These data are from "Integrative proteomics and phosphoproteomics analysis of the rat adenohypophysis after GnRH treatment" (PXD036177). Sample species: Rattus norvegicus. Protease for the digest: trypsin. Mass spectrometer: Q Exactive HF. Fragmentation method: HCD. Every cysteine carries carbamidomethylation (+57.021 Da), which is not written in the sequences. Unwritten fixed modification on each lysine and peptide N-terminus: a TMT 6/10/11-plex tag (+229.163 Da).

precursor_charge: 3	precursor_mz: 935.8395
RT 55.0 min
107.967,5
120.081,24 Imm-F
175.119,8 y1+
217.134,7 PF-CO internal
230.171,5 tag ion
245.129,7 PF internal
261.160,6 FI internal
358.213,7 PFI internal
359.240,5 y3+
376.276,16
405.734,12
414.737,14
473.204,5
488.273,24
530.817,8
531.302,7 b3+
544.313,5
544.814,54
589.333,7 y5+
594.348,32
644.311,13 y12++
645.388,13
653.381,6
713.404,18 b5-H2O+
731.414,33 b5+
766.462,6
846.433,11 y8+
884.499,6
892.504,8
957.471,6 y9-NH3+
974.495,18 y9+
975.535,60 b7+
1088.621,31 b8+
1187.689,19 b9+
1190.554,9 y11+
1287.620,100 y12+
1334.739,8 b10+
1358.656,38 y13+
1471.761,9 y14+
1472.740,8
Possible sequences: {"TAELSPFIVFIAPTDQGAETEALR": 0.99}
PTMs: only the fixed ones; Precursor mass error: +6.0 ppm; Intensity explained: 67%; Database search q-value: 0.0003; Protein: 55 kDa erythrocyte membrane protein (Mpp1, Q6F6B2); Species: Rattus norvegicus; Measured neutral mass: 2804.497 Da; Residues the ladder does not order: T1-E3, L4-S5, P6-F7, T14-D15, G17-E19, T20-E21, A22-L23